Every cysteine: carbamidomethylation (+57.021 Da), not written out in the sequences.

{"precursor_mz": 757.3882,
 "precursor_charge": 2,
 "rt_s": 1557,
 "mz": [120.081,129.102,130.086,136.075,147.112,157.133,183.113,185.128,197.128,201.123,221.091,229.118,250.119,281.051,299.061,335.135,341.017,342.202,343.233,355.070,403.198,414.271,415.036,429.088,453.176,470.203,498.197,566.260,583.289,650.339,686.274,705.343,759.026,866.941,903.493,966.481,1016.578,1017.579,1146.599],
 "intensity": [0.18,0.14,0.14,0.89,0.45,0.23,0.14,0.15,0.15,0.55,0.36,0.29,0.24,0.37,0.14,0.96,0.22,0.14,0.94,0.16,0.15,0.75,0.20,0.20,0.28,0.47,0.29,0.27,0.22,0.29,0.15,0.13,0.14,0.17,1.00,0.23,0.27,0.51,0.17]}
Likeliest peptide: YGNYIGGEFVAPVK
Estimated probability: 0.99
Mods: none; Chemical formula: C72H104N16O20; Monoisotopic mass: 1512.7613 Da; Precursor error: +0.4 ppm; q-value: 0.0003
Peak labels: 147.112 is y1, 343.233 is y3, 414.271 is y4, 903.493 is y9, 1016.578 is y10, 221.091 is b2, 335.135 is b3, 498.197 is b4, 129.102 is y1-H2O, 130.086 is y1-NH3, 470.203 is a4, 197.128 is int PV, 120.081 is immonium F, 136.075 is immonium Y

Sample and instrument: The sample: material: biological traces on historical clothing; extract: SDS-PAGE single band, trypsin digest. Proteolytic enzyme: trypsin. The instrument used was Orbitrap Astral.